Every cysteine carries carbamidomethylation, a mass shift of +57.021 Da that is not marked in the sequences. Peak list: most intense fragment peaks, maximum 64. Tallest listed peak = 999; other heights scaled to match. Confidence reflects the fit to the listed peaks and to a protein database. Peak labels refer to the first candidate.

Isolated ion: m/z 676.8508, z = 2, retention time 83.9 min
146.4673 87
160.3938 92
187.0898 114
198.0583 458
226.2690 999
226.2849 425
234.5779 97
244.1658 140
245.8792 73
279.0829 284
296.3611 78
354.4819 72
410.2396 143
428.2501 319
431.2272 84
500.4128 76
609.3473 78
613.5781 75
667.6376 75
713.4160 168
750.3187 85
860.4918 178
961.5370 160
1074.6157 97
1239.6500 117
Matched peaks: 244.1658 y2; 428.2501 y4; 713.4160 y7; 860.4918 y8; 961.5370 y9; 1074.6157 y10; 279.0829 b2; 410.2396 y4-H2O
Rank 1: MM(+15.99)LTFSVVPSPK 50%; M(+15.99)MLTFSVVPSPK 50%
Source protein: Tubulin beta-1/beta-2 chain (TUBB1, P04690); Organism: Chlamydomonas reinhardtii; Observed mass: 1351.687 Da

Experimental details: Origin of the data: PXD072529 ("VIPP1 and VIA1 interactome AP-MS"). The study's record names Synechocystis sp. PCC 6803 and Chlamydomonas reinhardtii. Sample conditions: extract: co-immunoprecipitation eluate, in-gel trypsin digest. The peptides result from digestion with trypsin. MS2 fragmentation method: HCD.